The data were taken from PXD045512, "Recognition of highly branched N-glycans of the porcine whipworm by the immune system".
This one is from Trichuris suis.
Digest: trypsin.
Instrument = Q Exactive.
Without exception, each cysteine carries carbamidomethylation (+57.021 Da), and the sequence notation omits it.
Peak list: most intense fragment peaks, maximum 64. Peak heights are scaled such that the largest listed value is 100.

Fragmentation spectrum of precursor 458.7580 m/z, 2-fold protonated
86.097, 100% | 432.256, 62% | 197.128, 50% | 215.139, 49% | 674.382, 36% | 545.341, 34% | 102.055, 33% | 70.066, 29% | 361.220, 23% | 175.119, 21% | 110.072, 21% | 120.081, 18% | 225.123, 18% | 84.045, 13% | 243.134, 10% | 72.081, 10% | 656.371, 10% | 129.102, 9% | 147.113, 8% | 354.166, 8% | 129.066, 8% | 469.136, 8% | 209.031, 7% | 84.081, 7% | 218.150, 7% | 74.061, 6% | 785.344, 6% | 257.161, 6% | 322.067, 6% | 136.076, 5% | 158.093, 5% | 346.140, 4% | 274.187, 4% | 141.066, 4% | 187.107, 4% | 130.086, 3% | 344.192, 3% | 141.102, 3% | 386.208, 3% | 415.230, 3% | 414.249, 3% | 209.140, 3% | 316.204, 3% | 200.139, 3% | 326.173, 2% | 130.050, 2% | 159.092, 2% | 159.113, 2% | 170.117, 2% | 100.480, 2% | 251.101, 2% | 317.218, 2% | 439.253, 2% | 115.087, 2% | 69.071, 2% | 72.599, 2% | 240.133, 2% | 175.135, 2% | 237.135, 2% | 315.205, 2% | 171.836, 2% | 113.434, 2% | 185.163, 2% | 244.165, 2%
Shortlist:
  ELEIASVR (confidence 0.99)
PTMs: none
Calculated mass: 915.5025 Da
Intensity explained: 64%
Bond coverage: 6 of 7
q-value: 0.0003
Measured neutral mass: 915.501 Da
Annotation: 72.081 is immonium V; 84.045 is immonium E-18; 86.097 is immonium L/I; 102.055 is a1; 158.093 is y1-17; 159.113 is int(SV-28); 175.119 is y1; 187.107 is int(SV); 215.139 is a2; 225.123 is b2-18; 243.134 is b2; 257.161 is y2-17; 274.187 is y2; 344.192 is y3-17; 354.166 is b3-18; 361.220 is y3; 414.249 is y4-18; 415.230 is y4-17; 432.256 is y4; 545.341 is y5; 656.371 is y6-18; 674.382 is y6